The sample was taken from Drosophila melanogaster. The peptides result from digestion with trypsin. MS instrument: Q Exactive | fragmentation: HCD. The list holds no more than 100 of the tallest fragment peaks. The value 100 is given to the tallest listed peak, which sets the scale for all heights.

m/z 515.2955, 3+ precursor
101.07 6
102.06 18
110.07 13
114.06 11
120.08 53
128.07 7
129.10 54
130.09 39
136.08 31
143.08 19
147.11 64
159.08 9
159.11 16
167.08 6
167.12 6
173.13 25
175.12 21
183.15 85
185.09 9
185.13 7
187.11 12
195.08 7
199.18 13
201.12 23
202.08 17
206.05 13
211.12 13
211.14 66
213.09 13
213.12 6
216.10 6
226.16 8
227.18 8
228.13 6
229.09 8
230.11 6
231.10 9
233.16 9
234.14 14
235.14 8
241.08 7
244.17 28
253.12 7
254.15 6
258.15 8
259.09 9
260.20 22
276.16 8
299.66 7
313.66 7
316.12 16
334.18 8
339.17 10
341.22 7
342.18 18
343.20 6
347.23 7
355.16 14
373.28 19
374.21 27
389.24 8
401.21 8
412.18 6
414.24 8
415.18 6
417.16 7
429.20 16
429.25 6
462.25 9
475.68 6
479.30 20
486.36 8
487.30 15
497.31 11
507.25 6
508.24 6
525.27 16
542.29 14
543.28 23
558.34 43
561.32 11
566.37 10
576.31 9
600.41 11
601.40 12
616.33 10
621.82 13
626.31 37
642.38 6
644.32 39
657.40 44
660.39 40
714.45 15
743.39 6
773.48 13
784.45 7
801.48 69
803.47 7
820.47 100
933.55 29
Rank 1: KVDAETVSNNLLIK
Confidence: 0.99
PTMs: none | Intensity explained: 34% | Cleavages seen: 11 of 13 | Protein's organism: Drosophila melanogaster | Order not shown by the fragments: K1-D3
Peak annotations: [(147.11, "y1 +K"), (260.20, "y2 +I"), (373.28, "y3 +L"), (486.36, "y4 +L"), (600.41, "y5 +N"), (714.45, "y6 +N"), (801.48, "y7 +S"), (343.20, "b3 +KVD"), (414.24, "b4 +A"), (543.28, "b5 +E"), (644.32, "b6 +T"), (743.39, "b7 +V"), (129.10, "y1-H2O"), (130.09, "y1-NH3"), (784.45, "y7-NH3"), (211.14, "b2-NH3"), (525.27, "b5-H2O"), (626.31, "b6-H2O"), (313.66, "b6-H2O++"), (316.12, "int SNN"), (341.22, "int NLL"), (342.18, "int NNL"), (417.16, "int DAET"), (102.06, "imm E")]